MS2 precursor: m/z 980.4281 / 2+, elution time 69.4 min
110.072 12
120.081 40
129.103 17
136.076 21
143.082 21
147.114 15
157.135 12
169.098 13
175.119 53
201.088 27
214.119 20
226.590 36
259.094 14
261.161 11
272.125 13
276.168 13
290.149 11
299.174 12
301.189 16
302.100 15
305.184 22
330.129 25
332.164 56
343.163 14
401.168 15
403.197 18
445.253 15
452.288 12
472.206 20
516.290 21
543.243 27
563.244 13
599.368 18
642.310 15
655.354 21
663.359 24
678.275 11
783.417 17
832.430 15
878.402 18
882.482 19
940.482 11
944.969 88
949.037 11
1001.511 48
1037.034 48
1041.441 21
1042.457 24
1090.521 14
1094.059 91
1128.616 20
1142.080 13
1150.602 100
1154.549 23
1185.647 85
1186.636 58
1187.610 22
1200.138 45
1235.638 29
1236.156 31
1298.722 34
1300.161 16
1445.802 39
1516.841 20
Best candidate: DEGFEEVLYTVDGDESR
Est. probability: 90%
Theoretical neutral mass: 1958.8381 Da
Error: +1.8 ppm
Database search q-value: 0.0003
Measured neutral mass: 1958.842 Da
Explained peaks:
110.072 12 ?
120.081 40 immonium F
129.103 17 ?
136.076 21 immonium Y
143.082 21 ?
147.114 15 ?
157.135 12 ?
169.098 13 ?
175.119 53 y1
201.088 27 ?
214.119 20 ?
226.590 36 ?
259.094 14 ?
261.161 11 ?
272.125 13 ?
276.168 13 ?
290.149 11 ?
299.174 12 ?
301.189 16 ?
302.100 15 b3
305.184 22 ?
330.129 25 ?
332.164 56 ?
343.163 14 ?
401.168 15 ?
403.197 18 ?
445.253 15 ?
452.288 12 ?
472.206 20 ?
516.290 21 ?
543.243 27 ?
563.244 13 y5
599.368 18 ?
642.310 15 ?
655.354 21 ?
663.359 24 ?
678.275 11 y6
783.417 17 ?
832.430 15 ?
878.402 18 y8
882.482 19 ?
940.482 11 ?
944.969 88 ?
949.037 11 ?
1001.511 48 ?
1037.034 48 ?
1041.441 21 y9
1042.457 24 ?
1090.521 14 ?
1094.059 91 ?
1128.616 20 ?
1142.080 13 ?
1150.602 100 ?
1154.549 23 y10
1185.647 85 ?
1186.636 58 ?
1187.610 22 ?
1200.138 45 ?
1235.638 29 ?
1236.156 31 ?
1298.722 34 ?
1300.161 16 ?
1445.802 39 ?
1516.841 20 ?

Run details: The sample material stems from Arabidopsis thaliana. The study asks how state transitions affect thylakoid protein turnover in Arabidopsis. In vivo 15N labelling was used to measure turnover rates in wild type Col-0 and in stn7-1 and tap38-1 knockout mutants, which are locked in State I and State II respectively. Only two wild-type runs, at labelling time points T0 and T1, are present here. The protease here was trypsin. For these measurements the instrument was Orbitrap Exploris 240 and fragmentation was done by HCD.